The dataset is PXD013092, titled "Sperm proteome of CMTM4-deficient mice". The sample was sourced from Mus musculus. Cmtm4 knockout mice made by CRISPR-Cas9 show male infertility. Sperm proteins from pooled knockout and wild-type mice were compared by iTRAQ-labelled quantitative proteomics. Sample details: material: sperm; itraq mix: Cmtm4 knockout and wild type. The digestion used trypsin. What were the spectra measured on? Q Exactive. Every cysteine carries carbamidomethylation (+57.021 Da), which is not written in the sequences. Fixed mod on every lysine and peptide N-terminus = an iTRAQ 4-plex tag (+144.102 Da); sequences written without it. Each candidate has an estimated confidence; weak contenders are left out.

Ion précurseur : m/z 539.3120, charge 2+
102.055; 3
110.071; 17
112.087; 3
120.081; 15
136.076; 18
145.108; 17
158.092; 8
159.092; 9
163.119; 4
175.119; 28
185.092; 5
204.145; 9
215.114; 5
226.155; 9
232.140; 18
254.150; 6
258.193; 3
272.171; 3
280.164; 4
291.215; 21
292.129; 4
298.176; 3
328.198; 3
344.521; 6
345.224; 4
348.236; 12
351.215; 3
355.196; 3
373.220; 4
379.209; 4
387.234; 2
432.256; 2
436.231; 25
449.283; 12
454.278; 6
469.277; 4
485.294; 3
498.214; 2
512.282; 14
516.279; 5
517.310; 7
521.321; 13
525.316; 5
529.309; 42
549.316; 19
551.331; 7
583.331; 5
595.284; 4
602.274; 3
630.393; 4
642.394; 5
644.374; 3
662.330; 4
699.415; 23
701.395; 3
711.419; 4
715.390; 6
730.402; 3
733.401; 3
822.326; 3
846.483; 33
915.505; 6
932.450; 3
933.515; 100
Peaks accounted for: 175.119 -> y1; 345.224 -> y3; 432.256 -> y4; 529.309 -> y5; 642.394 -> y6; 699.415 -> y7; 232.140 -> b1; 379.209 -> b2; 436.231 -> b3; 549.316 -> b4; 733.401 -> b6; 846.483 -> b7; 158.092 -> y1-NH3; 215.114 -> y2-NH3; 328.198 -> y3-NH3; 512.282 -> y5-NH3; 715.390 -> b6-H2O; 204.145 -> a1; 351.215 -> a2; 521.321 -> a4; 185.092 -> internal-PS; 280.164 -> internal-LPS-H2O; 298.176 -> internal-LPS; 355.196 -> internal-GLPS; 112.087 -> Imm-R-NH3; 120.081 -> Imm-F; 145.108 -> whole tag
Candidate sequences:
  SFGLPSIGR | 99%
Modifications: only the fixed ones | Theoretical neutral mass: 1076.6100 Da | Precursor error: -0.5 ppm | Matched intensity: 50% | Protein match: Propionyl-CoA carboxylase alpha chain, mitochondrial (Pcca, Q91ZA3) | Protein positions: 404-412 | Protein's organism: Mus musculus | Measured neutral mass: 1076.609 Da | Order taken from the database: none